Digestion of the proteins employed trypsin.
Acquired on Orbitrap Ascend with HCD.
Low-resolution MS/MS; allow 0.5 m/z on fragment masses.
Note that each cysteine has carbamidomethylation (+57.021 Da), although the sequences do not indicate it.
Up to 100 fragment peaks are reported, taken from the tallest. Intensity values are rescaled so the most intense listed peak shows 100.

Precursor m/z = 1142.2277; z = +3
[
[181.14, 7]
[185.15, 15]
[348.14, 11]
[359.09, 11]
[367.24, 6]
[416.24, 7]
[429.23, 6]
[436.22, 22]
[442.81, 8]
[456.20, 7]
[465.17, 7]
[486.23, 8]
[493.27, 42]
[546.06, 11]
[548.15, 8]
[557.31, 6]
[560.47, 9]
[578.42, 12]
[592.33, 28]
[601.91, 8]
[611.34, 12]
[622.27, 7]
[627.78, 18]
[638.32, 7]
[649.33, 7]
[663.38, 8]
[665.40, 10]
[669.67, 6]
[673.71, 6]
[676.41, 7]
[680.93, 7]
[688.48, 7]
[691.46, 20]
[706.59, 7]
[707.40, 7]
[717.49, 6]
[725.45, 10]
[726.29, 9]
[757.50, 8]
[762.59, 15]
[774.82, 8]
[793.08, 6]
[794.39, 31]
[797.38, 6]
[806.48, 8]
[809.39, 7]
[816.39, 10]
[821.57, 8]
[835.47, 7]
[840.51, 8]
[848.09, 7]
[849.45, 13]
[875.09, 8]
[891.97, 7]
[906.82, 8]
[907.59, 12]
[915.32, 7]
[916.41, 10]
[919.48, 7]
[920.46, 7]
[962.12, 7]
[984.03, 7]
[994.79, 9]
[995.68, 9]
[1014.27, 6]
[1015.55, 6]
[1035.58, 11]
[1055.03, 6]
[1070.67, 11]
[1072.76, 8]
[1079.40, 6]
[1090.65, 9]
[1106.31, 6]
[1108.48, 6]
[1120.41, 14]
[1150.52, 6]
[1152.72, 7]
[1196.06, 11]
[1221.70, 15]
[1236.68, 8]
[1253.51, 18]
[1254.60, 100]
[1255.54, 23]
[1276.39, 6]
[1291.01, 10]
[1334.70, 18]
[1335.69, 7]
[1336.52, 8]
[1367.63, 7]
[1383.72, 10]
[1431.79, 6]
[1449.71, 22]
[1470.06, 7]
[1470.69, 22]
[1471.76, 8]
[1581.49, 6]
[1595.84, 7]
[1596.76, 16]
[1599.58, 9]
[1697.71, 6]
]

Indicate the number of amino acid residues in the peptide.
Residues: 32.

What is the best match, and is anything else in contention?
{"ILHTLLASGEDALDFTQESEPSYISDVGPPGR(+10.01)": 0.99}

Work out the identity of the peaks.
185.15 -> y1, 436.22 -> y4, 465.17 -> b4, 493.27 -> y5, 578.42 -> b5, 592.33 -> y6, 611.34 -> b12++, 627.78 -> y12++, 691.46 -> b6, 707.40 -> y7, 725.45 -> b14++, 762.59 -> b7, 794.39 -> y8, 840.51 -> b16-H2O++, 849.45 -> b8 or b16++, 907.59 -> y9, 1035.58 -> b10, 1070.67 -> y10, 1150.52 -> b11, 1221.70 -> b12, 1236.68 -> y12-H2O, 1254.60 -> y12, 1255.54 -> y12 isotope, 1334.70 -> b13, 1335.69 -> b13 isotope, 1367.63 -> y26++, 1383.72 -> y13, 1431.79 -> b14-H2O, 1449.71 -> b14, 1470.69 -> y14, 1596.76 -> b15, 1599.58 -> y30++ or y15

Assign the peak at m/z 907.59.
The signal at m/z 907.59 is annotated y9: the last 9 residues (ISDVGPPGR), charge 1+.

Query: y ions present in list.
y1, y4, y5, y6, y7, y8, y9, y10, y12, y13, y14 and y26.